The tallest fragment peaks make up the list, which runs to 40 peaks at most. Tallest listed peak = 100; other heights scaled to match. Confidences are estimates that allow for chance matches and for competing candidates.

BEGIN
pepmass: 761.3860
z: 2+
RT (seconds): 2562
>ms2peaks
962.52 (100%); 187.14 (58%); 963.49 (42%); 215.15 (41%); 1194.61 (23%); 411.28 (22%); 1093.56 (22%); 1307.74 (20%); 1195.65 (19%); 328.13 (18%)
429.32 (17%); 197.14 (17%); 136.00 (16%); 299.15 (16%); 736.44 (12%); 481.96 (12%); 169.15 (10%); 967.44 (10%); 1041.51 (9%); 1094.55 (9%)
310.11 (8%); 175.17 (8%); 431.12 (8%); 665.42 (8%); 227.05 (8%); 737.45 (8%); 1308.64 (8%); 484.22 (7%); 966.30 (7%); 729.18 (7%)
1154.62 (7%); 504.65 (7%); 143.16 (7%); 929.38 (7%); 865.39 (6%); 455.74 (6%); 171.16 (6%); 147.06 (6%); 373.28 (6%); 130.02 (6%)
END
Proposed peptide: TILTMPETMSIER (prob. 0.99)
Mods: none
Theoretical neutral mass: 1520.7579 Da
Mass error: -0.3 ppm
Cleavages seen: 7 of 12
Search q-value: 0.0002
Protein: Cysteine synthase (Ccel_3186, B8I0F0)
Protein's organism: Ruminiclostridium cellulolyticum
Ion assignments:
175.17 → y1
187.14 → a2
197.14 → b2-H2O
215.15 → b2
328.13 → b3
411.28 → b4-H2O
429.32 → b4
481.96 → y8++
736.44 → y6
865.39 → y7
962.52 → y8
963.49 → y8 isotope
1093.56 → y9
1094.55 → y9 isotope
1194.61 → y10
1195.65 → y10 isotope
1307.74 → y11
1308.64 → y11 isotope

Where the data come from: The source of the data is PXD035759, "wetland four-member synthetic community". Digestion protease: trypsin. Precursors were fragmented using HCD; instrument: LTQ Orbitrap Elite. Expect fragment mass errors of up to 0.5 m/z.